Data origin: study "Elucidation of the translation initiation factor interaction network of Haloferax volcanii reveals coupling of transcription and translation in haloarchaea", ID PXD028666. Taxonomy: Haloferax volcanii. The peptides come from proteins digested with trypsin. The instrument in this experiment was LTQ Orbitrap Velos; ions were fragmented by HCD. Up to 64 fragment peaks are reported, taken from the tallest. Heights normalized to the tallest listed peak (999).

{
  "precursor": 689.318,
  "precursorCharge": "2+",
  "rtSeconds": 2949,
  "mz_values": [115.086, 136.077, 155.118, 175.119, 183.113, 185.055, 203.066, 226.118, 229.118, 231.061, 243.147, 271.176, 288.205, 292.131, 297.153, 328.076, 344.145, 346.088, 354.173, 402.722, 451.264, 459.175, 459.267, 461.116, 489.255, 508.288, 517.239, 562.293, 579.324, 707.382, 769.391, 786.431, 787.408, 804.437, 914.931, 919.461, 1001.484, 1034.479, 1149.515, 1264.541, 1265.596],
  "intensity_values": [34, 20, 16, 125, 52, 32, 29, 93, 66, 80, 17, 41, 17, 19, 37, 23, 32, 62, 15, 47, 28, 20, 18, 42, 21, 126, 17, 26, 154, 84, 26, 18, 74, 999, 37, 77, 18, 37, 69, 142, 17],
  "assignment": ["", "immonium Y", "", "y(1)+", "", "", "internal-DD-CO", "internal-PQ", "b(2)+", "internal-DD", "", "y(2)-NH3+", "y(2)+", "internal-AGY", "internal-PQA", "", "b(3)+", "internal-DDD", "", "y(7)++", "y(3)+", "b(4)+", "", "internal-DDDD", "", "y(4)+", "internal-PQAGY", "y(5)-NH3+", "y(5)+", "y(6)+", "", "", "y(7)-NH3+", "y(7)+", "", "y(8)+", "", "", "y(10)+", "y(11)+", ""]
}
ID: IDDDDPQAGYLR
Confidence: 99%
Molecular formula: C58H88N16O23
Backbone bonds with an ion: 11 of 11
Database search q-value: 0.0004
Neutral mass: 1376.621 Da
Order taken from the database: none